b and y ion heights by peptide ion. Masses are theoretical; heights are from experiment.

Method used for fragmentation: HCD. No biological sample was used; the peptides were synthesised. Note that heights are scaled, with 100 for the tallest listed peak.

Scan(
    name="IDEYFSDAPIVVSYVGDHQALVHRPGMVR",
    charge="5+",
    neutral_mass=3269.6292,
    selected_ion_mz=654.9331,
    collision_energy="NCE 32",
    mz=[175.119, 229.118, 358.161, 358.205, 467.595, 476.269, 505.937, 521.224, 524.944, 532.811, 557.967, 559.302, 568.329, 612.321, 632.359, 641.332, 668.293, 674.355, 700.888, 707.378, 745.072, 758.402, 777.423, 786.912, 836.447, 870.352, 917.978, 941.389, 961.494, 1011.029, 1038.442, 1060.563, 1151.526, 1165.631],
    intensity=[25, 36, 27, 5, 11, 8, 4, 13, 18, 5, 37, 17, 14, 42, 21, 100, 6, 62, 44, 49, 7, 11, 19, 65, 35, 12, 17, 16, 51, 22, 5, 15, 5, 4],
    annotation=["y1", "b2", "b3", "y6++", "y12+++", "y8++", "y13+++", "b4", "y14+++", "y9++", "y15+++", "y5", "y10++", "y16+++", "y11++", "y17+++", "b5", "y18+++", "y12++", "y19+++", "y20+++", "y13++", "y21+++", "y14++", "y15++", "b7", "y16++", "b8", "y17++", "y18++", "b9", "y19++", "b10", "y21++"]
)

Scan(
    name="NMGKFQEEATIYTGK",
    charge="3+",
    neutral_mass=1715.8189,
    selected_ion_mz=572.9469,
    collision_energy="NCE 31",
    mz=[147.113, 204.134, 246.091, 291.168, 303.112, 305.182, 341.692, 418.192, 468.245, 482.713, 578.276, 581.329, 643.817, 682.377, 706.334, 707.864, 736.375, 801.895, 835.377, 882.457, 964.419, 1011.499, 1139.558, 1286.626],
    intensity=[53, 35, 22, 3, 3, 58, 5, 4, 94, 3, 6, 47, 4, 60, 5, 8, 100, 15, 4, 25, 3, 20, 9, 13],
    annotation=["y1", "y2", "b2", "y5++", "b3", "y3", "y6++", "b7++", "y4", "b8++", "b5", "y5", "y11++", "y6", "b6", "y12++", "y13++", "y14++", "b7", "y8", "b8", "y9", "y10", "y11"]
)

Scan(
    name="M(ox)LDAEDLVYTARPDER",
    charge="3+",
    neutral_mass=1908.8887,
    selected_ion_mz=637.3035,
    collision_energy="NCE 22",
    mz=[261.127, 304.162, 376.154, 447.191, 504.249, 553.783, 610.325, 667.839, 732.360, 767.878, 803.875, 825.392, 881.934, 903.413],
    intensity=[19, 10, 7, 2, 6, 4, 5, 15, 17, 26, 6, 100, 9, 1],
    annotation=["b2", "y2", "b3", "b4", "y8++", "y9++", "y10++", "y11++", "y12++", "y13++", "b14++", "y14++", "y15++", "b8"]
)

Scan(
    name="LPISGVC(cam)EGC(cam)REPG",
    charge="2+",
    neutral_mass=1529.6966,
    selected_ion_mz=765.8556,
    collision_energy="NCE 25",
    mz=[173.092, 211.144, 302.135, 324.228, 411.260, 458.236, 468.282, 560.729, 567.350, 604.245, 615.292, 618.266, 660.787, 675.288, 679.813, 709.314, 727.381, 728.340, 804.331, 856.423, 964.361, 1063.430, 1073.475, 1120.451, 1207.483, 1229.577, 1320.567, 1358.619],
    intensity=[29, 34, 2, 21, 16, 6, 5, 1, 20, 5, 4, 5, 13, 19, 64, 100, 5, 11, 11, 9, 46, 10, 2, 29, 56, 3, 23, 21],
    annotation=["y2", "b2", "y3", "b3", "b4", "y4", "b5", "y10++", "b6", "y11++", "b11++", "y5", "y12++", "y6", "b12++", "y13++", "b7", "b13++", "y7", "b8", "y8", "y9", "b10", "y10", "y11", "b11", "y12", "b12"]
)